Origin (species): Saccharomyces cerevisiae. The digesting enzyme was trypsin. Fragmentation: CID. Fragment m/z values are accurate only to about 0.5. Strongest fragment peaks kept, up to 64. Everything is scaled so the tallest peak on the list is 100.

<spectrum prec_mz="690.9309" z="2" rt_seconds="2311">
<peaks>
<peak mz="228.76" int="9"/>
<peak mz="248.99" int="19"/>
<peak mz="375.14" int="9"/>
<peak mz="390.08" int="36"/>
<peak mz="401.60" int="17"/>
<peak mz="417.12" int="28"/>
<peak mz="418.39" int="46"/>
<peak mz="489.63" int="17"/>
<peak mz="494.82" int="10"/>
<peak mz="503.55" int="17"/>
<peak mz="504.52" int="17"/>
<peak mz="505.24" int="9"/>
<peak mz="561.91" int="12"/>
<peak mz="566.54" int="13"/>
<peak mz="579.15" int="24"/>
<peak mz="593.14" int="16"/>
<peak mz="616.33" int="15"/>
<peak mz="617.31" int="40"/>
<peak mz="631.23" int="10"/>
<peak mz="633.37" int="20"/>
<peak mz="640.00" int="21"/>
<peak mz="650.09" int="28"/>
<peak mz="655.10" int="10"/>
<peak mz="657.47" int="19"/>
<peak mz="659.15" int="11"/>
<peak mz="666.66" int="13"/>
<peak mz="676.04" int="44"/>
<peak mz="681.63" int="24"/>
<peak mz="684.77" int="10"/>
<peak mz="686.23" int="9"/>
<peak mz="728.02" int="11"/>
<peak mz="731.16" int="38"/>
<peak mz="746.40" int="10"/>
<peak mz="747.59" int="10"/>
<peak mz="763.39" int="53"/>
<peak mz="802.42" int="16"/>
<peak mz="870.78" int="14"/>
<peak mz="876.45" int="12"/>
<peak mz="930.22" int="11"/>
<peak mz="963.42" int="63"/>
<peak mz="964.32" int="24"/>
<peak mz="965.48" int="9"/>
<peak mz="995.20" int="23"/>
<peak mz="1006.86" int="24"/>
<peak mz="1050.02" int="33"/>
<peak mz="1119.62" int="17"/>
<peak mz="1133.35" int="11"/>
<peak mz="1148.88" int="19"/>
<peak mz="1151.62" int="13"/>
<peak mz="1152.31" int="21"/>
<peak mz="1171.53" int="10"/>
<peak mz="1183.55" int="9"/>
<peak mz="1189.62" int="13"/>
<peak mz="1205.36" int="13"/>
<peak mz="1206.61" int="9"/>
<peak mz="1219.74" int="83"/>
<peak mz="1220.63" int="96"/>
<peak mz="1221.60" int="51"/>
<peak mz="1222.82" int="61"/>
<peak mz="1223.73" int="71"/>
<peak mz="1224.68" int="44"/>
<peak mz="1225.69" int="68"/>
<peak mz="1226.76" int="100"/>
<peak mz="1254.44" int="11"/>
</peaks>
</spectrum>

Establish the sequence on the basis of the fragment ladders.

Charge 2+ and m/z 690.9309 put the neutral mass of the precursor at 1379.847 Da.

y series (read from the C-terminus; start 19.018, water plus a proton):
y 375.14: +356.12 = a gap, left open
y 579.15: +204.01 = maybe F + G, or G + M(+15.99); order not shown
y 650.09: +70.94 = A
y 763.39: +113.30 = L/I
y 876.45: +113.06 = L/I
y 963.42: +86.97 = S
MH+ minus the last y ion: 417.43 = L/I with the terminal +304.21

b series read N-terminus first; origin at a proton (1.007):
b1 418.39: +417.38 = L/I with the terminal +304.21
b2 505.24: +86.85 = S
b4 731.16: +225.92 = maybe E + P, or L/I + L/I; order not shown
b5 802.42: +71.26 = A
b 1119.62: +317.20 = maybe M + W; order not shown
b 1206.61: +86.99 = S
Final b -> MH+ less water: 156.23 = R

The complement of y 375.14 lies 112.90 from b 1119.62: L/I

Together the steps give [iTRAQ8plex]-LSLLA(204.01 Da)LSR, with each open stretch written as its mass. Each L may be isoleucine.

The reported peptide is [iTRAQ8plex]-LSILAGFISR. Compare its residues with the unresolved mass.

204.01 = GF (calculated 204.090)
The whole peptide comes to 1379.844 Da, against 1379.847 measured.

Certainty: confident
Matched peaks: y3 (375.14), a1 (390.08), b1 (418.39), b2 (505.24), y5 (579.15), y6 (650.09), precursor-H2O++ (681.63), b4 (731.16), y7 (763.39), b5 (802.42), y8 (876.45), y9 (963.42), y9 isotope (964.32), b8 (1119.62), b9 (1206.61)